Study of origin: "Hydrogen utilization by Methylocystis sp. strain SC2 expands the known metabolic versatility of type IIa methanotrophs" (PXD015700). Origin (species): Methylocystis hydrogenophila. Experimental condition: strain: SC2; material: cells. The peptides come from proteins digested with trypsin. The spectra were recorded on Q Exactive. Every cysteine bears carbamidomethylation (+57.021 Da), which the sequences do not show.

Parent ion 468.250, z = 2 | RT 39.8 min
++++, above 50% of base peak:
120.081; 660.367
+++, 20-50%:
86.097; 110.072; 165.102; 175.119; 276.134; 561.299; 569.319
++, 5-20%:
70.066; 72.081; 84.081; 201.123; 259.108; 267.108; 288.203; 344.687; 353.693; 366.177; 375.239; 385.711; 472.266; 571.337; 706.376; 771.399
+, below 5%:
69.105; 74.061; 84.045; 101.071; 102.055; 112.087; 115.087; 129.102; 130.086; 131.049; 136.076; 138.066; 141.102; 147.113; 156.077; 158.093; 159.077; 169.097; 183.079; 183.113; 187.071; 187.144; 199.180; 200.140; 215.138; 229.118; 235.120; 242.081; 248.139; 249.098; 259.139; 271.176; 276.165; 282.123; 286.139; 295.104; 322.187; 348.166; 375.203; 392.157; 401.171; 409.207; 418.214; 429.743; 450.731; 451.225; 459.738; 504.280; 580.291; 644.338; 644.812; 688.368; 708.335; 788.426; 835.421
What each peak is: 72.081 -> imm V, 74.061 -> imm T, 84.045 -> imm E-H2O, 101.071 -> imm Q, 102.055 -> imm E, 112.087 -> imm R-NH3, 120.081 -> imm F, 158.093 -> y1-NH3, 159.077 -> internal GE-CO, 175.119 -> y1, 183.113 -> internal VT-H2O, 187.071 -> internal GE, 201.123 -> internal VT, 229.118 -> internal EV, 248.139 -> a2, 259.108 -> b2-NH3, 259.139 -> y2-NH3, 276.134 -> b2, 276.165 -> y2, 286.139 -> internal VGE, 375.203 -> b3, 375.239 -> y3, 385.711 -> y7-H2O^2, 459.738 -> precursor-NH3^2, 504.280 -> y4, 561.299 -> y5, 660.367 -> y6, 771.399 -> y7-NH3, 788.426 -> y7
Best hit: FQVGEVTR
Certainty: firm, 99%
Modifications: none; Chemical formula: C41H66N12O13; Calculated monoisotopic mass: 934.4872 Da; Explained intensity: 55%; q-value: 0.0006; Neutral mass: 934.485 Da